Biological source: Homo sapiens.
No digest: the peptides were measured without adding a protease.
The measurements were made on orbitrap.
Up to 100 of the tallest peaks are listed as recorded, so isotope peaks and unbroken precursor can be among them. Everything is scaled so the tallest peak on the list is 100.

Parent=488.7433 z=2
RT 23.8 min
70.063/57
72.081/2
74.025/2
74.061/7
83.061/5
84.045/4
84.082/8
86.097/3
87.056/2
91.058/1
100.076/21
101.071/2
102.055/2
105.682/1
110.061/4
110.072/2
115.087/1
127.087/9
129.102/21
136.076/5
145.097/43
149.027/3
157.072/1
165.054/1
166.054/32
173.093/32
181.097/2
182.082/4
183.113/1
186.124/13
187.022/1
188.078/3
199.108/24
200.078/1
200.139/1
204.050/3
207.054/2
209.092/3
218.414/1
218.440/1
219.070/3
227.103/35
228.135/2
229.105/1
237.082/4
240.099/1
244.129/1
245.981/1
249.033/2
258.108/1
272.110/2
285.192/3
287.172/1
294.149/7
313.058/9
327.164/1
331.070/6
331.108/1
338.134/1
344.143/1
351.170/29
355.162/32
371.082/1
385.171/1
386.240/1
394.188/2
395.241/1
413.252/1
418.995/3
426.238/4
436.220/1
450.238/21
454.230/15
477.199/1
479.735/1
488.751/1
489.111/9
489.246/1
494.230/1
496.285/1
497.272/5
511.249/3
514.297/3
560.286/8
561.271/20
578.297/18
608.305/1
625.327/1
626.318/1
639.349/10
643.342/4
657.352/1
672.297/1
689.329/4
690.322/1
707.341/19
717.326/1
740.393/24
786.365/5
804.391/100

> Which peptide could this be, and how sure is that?
#1 ATPEQVGKM(+15.99)	very strong

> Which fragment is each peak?
y1 +M(+15.99)	166.054
y2 +K	294.149
y3 +G	351.170
y4 +V	450.238
y5 +Q	578.297
y6 +E	707.341
y7 +P	804.391
b2 +AT	173.093
b6	626.318
y3-CH4SO	287.172
y4-CH4SO	386.240
y5-CH4SO	514.297
y5-NH3	561.271
y6-CH4SO	643.342
y6-H2O	689.329
y7-CH4SO	740.393
y7-NH3^2	394.188
b6-H2O	608.305
a2	145.097
parent-H2O^2	479.735
internal-TP-H2O	181.097
internal-GK	186.124
internal-TP	199.108
internal-QV-CO	200.139
internal-PE-H2O	209.092
internal-PE	227.103
internal-QV	228.135
internal-EQ-H2O	240.099
internal-EQ	258.108
internal-VGK	285.192
internal-PEQ	355.162
internal-QVGK	413.252
internal-PEQV	454.230
internal-PEQVG	511.249
internal-PEQVGK	639.349
imm P	70.063
imm V	72.081
imm T	74.061
imm E-H2O	84.045
imm K-NH3	84.082
imm Q	101.071
imm E	102.055